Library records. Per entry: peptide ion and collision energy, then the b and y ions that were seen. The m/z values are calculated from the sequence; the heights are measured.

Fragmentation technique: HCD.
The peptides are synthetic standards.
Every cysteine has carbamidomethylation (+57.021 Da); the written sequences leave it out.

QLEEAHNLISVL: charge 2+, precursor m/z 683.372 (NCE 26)
Mz 132.102 Int 26 <y1>
Mz 231.170 Int 56 <y2>
Mz 242.150 Int 26 <b2>
Mz 318.202 Int 26 <y3>
Mz 371.193 Int 5 <b3>
Mz 411.691 Int 15 <b7 2+>
Mz 431.286 Int 10 <y4>
Mz 468.233 Int 72 <b8 2+>
Mz 524.775 Int 36 <b9 2+>
Mz 568.291 Int 69 <b10 2+>
Mz 617.825 Int 10 <b11 2+>
Mz 708.331 Int 10 <b6>
Mz 822.374 Int 13 <b7>
Mz 866.509 Int 3 <y8>
Mz 935.458 Int 62 <b8>
Mz 995.552 Int 8 <y9>
Mz 1048.542 Int 100 <b9>
Mz 1124.595 Int 28 <y10>
Mz 1135.574 Int 44 <b10>
Mz 1234.643 Int 8 <b11>

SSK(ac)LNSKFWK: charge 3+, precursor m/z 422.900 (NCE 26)
Mz 147.113 Int 16 <y1>
Mz 175.071 Int 19 <b2>
Mz 304.681 Int 1 <y4 2+>
Mz 330.172 Int 2 <b6 2+>
Mz 333.192 Int 13 <y2>
Mz 345.177 Int 8 <b3>
Mz 348.197 Int 4 <y5 2+>
Mz 394.219 Int 10 <b7 2+>
Mz 405.219 Int 15 <y6 2+>
Mz 458.261 Int 2 <b4>
Mz 461.761 Int 45 <y7 2+>
Mz 480.261 Int 17 <y3>
Mz 546.814 Int 100 <y8 2+>
Mz 560.793 Int 1 <b9 2+>
Mz 572.304 Int 3 <b5>
Mz 590.330 Int 74 <y9 2+>
Mz 608.355 Int 5 <y4>
Mz 695.388 Int 12 <y5>
Mz 809.430 Int 25 <y6>
Mz 922.515 Int 19 <y7>
Mz 934.499 Int 2 <b8>

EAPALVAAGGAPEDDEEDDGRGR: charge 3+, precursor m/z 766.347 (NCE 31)
Mz 175.119 Int 2 <y1>
Mz 201.087 Int 3 <b2>
Mz 223.135 Int 2 <y4 2+>
Mz 232.140 Int 2 <y2>
Mz 280.649 Int 2 <y5 2+>
Mz 298.140 Int 3 <b3>
Mz 369.177 Int 7 <b4>
Mz 445.263 Int 14 <y4>
Mz 467.205 Int 7 <y8 2+>
Mz 482.261 Int 7 <b5>
Mz 524.718 Int 13 <y9 2+>
Mz 560.290 Int 9 <y5>
Mz 581.329 Int 6 <b6>
Mz 582.232 Int 3 <y10 2+>
Mz 652.366 Int 3 <b7>
Mz 695.279 Int 22 <y12 2+>
Mz 730.798 Int 5 <y13 2+>
Mz 759.309 Int 14 <y14 2+>
Mz 787.819 Int 55 <y15 2+>
Mz 823.338 Int 50 <y16 2+>
Mz 858.856 Int 100 <y17 2+>
Mz 908.391 Int 55 <y18 2+>
Mz 933.402 Int 5 <y8>
Mz 964.933 Int 21 <y19 2+>
Mz 1000.451 Int 10 <y20 2+>
Mz 1048.429 Int 4 <y9>
Mz 1048.978 Int 11 <y21 2+>
Mz 1389.551 Int 1 <y12>

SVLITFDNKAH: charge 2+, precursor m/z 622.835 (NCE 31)
Mz 156.077 Int 22 <y1>
Mz 187.108 Int 74 <b2>
Mz 227.114 Int 6 <y2>
Mz 300.192 Int 96 <b3>
Mz 355.209 Int 5 <y3>
Mz 366.177 Int 2 <y6 2+>
Mz 413.276 Int 9 <b4>
Mz 416.701 Int 21 <y7 2+>
Mz 469.252 Int 13 <y4>
Mz 473.243 Int 17 <y8 2+>
Mz 514.324 Int 4 <b5>
Mz 529.785 Int 32 <y9 2+>
Mz 579.319 Int 2 <y10 2+>
Mz 584.279 Int 18 <y5>
Mz 731.347 Int 33 <y6>
Mz 832.395 Int 100 <y7>
Mz 945.479 Int 38 <y8>
Mz 1058.563 Int 18 <y9>
Mz 1089.594 Int 5 <b10>

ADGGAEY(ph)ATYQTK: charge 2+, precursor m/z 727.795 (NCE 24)
Mz 147.113 Int 10 <y1>
Mz 187.071 Int 8 <b2>
Mz 244.093 Int 9 <b3>
Mz 248.160 Int 32 <y2>
Mz 301.114 Int 29 <b4>
Mz 372.151 Int 29 <b5>
Mz 376.219 Int 26 <y3>
Mz 501.194 Int 22 <b6>
Mz 539.282 Int 38 <y4>
Mz 542.223 Int 21 <y8 2+>
Mz 577.742 Int 39 <y9 2+>
Mz 606.253 Int 19 <y10 2+>
Mz 634.763 Int 99 <y11 2+>
Mz 640.330 Int 44 <y5>
Mz 692.277 Int 25 <y12 2+>
Mz 711.367 Int 66 <y6>
Mz 744.224 Int 19 <b7>
Mz 815.261 Int 12 <b8>
Mz 916.308 Int 10 <b9>
Mz 954.397 Int 100 <y7>
Mz 1079.372 Int 8 <b10>
Mz 1083.439 Int 93 <y8>
Mz 1154.477 Int 32 <y9>
Mz 1207.430 Int 11 <b11>
Mz 1211.498 Int 14 <y10>
Mz 1268.520 Int 15 <y11>
Mz 1308.478 Int 3 <b12>

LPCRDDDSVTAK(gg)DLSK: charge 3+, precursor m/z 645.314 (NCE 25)
Mz 147.113 Int 8 <y1>
Mz 211.144 Int 3 <b2>
Mz 234.145 Int 11 <y2>
Mz 347.229 Int 9 <y3>
Mz 379.169 Int 3 <b6 2+>
Mz 388.219 Int 6 <y6 2+>
Mz 436.682 Int 9 <b7 2+>
Mz 438.743 Int 41 <y7 2+>
Mz 462.256 Int 9 <y4>
Mz 480.198 Int 24 <b8 2+>
Mz 488.277 Int 7 <y8 2+>
Mz 529.732 Int 21 <b9 2+>
Mz 531.793 Int 7 <y9 2+>
Mz 580.256 Int 13 <b10 2+>
Mz 589.307 Int 5 <y10 2+>
Mz 615.775 Int 4 <b11 2+>
Mz 704.394 Int 27 <y5>
Mz 736.844 Int 6 <b12 2+>
Mz 757.330 Int 3 <b6>
Mz 775.431 Int 39 <y6>
Mz 794.357 Int 7 <b13 2+>
Mz 850.899 Int 8 <b14 2+>
Mz 862.399 Int 15 <y14 2+>
Mz 872.357 Int 8 <b7>
Mz 876.479 Int 100 <y7>
Mz 894.415 Int 7 <b15 2+>
Mz 910.926 Int 47 <y15 2+>
Mz 959.389 Int 30 <b8>
Mz 975.547 Int 6 <y8>
Mz 1058.457 Int 25 <b9>
Mz 1062.579 Int 5 <y9>
Mz 1159.505 Int 3 <b10>
Mz 1230.542 Int 3 <b11>

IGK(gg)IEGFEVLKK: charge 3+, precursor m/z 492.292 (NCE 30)
Mz 147.113 Int 23 <y1>
Mz 171.113 Int 11 <b2>
Mz 207.129 Int 1 <b3 2+>
Mz 244.184 Int 6 <y4 2+>
Mz 263.671 Int 1 <b4 2+>
Mz 275.208 Int 27 <y2>
Mz 308.705 Int 5 <y5 2+>
Mz 328.192 Int 4 <b5 2+>
Mz 356.703 Int 2 <b6 2+>
Mz 382.239 Int 13 <y6 2+>
Mz 388.292 Int 33 <y3>
Mz 410.750 Int 18 <y7 2+>
Mz 413.251 Int 39 <b3>
Mz 430.237 Int 1 <b7 2+>
Mz 475.271 Int 7 <y8 2+>
Mz 487.360 Int 44 <y4>
Mz 494.759 Int 2 <b8 2+>
Mz 526.335 Int 12 <b4>
Mz 531.813 Int 14 <y9 2+>
Mz 616.403 Int 47 <y5>
Mz 652.882 Int 63 <y10 2+>
Mz 655.377 Int 9 <b5>
Mz 681.393 Int 100 <y11 2+>
Mz 712.399 Int 11 <b6>
Mz 763.471 Int 10 <y6>
Mz 820.493 Int 36 <y7>
Mz 859.467 Int 6 <b7>
Mz 949.535 Int 27 <y8>
Mz 988.510 Int 5 <b8>
Mz 1062.619 Int 19 <y9>
Mz 1087.578 Int 5 <b9>
Mz 1200.662 Int 1 <b10>

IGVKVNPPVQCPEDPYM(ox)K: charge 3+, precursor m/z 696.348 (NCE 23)
Mz 147.113 Int 4 <y1>
Mz 294.148 Int 2 <y2>
Mz 354.724 Int 22 <b7 2+>
Mz 403.250 Int 33 <b8 2+>
Mz 448.197 Int 39 <y7 2+>
Mz 452.784 Int 17 <b9 2+>
Mz 497.345 Int 4 <b5>
Mz 516.814 Int 37 <b10 2+>
Mz 528.212 Int 30 <y8 2+>
Mz 554.264 Int 35 <y4>
Mz 592.242 Int 28 <y9 2+>
Mz 596.829 Int 59 <b11 2+>
Mz 611.388 Int 48 <b6>
Mz 669.291 Int 9 <y5>
Mz 690.302 Int 7 <y11 2+>
Mz 708.440 Int 9 <b7>
Mz 709.877 Int 4 <b13 2+>
Mz 738.828 Int 52 <y12 2+>
Mz 767.390 Int 11 <b14 2+>
Mz 798.334 Int 4 <y6>
Mz 895.387 Int 100 <y7>
Mz 904.561 Int 39 <b9>
Mz 909.432 Int 4 <y15 2+>
Mz 958.966 Int 2 <y16 2+>
Mz 970.966 Int 4 <b17 2+>
Mz 987.477 Int 7 <y17 2+>
Mz 1032.620 Int 22 <b10>
Mz 1055.417 Int 41 <y8>
Mz 1183.476 Int 17 <y9>
Mz 1192.651 Int 11 <b11>
Mz 1282.544 Int 2 <y10>

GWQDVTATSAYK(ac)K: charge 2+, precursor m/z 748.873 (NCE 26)
Mz 147.113 Int 7 <y1>
Mz 244.108 Int 29 <b2>
Mz 317.218 Int 13 <y2>
Mz 372.167 Int 11 <b3>
Mz 480.282 Int 13 <y3>
Mz 487.194 Int 19 <b4>
Mz 551.319 Int 8 <y4>
Mz 586.262 Int 15 <b5>
Mz 627.322 Int 13 <y11 2+>
Mz 638.351 Int 18 <y5>
Mz 687.310 Int 6 <b6>
Mz 720.362 Int 2 <y12 2+>
Mz 739.398 Int 31 <y6>
Mz 758.347 Int 3 <b7>
Mz 810.436 Int 35 <y7>
Mz 911.483 Int 100 <y8>
Mz 1010.552 Int 21 <y9>
Mz 1125.579 Int 51 <y10>
Mz 1253.637 Int 14 <y11>

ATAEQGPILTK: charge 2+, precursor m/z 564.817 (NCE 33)
Mz 147.113 Int 21 <y1>
Mz 173.092 Int 68 <b2>
Mz 244.129 Int 5 <b3>
Mz 248.160 Int 41 <y2>
Mz 286.194 Int 1 <y5 2+>
Mz 361.245 Int 48 <y3>
Mz 373.172 Int 10 <b4>
Mz 378.734 Int 2 <y7 2+>
Mz 474.329 Int 4 <y4>
Mz 501.230 Int 2 <b5>
Mz 558.252 Int 2 <b6>
Mz 571.381 Int 30 <y5>
Mz 628.403 Int 100 <y6>
Mz 756.461 Int 37 <y7>
Mz 885.504 Int 39 <y8>
Mz 956.541 Int 53 <y9>
Mz 1057.589 Int 3 <y10>